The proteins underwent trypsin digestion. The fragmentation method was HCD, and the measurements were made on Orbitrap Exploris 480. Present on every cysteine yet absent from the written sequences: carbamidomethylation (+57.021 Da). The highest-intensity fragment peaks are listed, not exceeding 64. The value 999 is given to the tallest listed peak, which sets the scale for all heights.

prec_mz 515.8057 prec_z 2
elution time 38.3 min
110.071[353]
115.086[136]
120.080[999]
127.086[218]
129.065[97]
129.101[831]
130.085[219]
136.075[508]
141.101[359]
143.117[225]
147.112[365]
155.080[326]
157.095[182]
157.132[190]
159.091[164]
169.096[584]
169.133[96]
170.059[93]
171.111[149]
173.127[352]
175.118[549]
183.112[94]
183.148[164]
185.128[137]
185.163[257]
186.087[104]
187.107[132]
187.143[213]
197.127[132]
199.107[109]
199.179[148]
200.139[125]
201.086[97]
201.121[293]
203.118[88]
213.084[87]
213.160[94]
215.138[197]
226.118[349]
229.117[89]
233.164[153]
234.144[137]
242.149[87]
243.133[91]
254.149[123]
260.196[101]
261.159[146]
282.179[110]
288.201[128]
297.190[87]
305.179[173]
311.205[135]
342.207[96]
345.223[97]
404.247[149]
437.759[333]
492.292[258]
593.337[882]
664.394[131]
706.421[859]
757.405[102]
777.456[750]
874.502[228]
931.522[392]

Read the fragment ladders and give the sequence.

Converting the precursor at m/z 515.8057 (2+) to neutral mass gives 1029.597 Da.

y series, read from the C-terminus, starting from water plus a proton (19.018):
y1 175.118: +156.100 = R
y2 288.201: +113.083 = L/I
y3 345.223: +57.022 = G
y4 492.292: +147.069 = F
y5 593.337: +101.045 = T
y6 706.421: +113.084 = L/I
y7 777.456: +71.035 = A
y8 874.502: +97.046 = P
y9 931.522: +57.020 = G
Taking the last y ion from MH+ leaves 99.08 = V

Beginning at a proton (1.007), read the b ions from the N-terminus:
b? 157.095: +156.088 = possibly R, or G + V (order not shown)
b? 254.149: +97.054 = P

Result: VGPALTFGLR, 1029.597 Da (calculated). The ladders do not distinguish L from I.

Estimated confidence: very strong
Assignments: 120.080: F immonium, 593.337: y5, 706.421: y6, 129.101: a2, 777.456: y7, 169.096: internal PA, 175.118: y1, 931.522: y9, 141.101: internal PA-CO, 226.118: internal GPA, 437.759: y8 2+, 155.080: internal GP, 492.292: y4, 874.502: y8, 143.117: internal GL-CO, 127.086: internal GP-CO, 187.143: internal LT-CO, 215.138: internal LT, 157.132: internal AL-CO, 157.095: b2, 171.111: internal GL, 185.128: internal AL, 197.127: internal LT-H2O, 288.201: y2, 254.149: b3, 282.179: internal PAL, 345.223: y3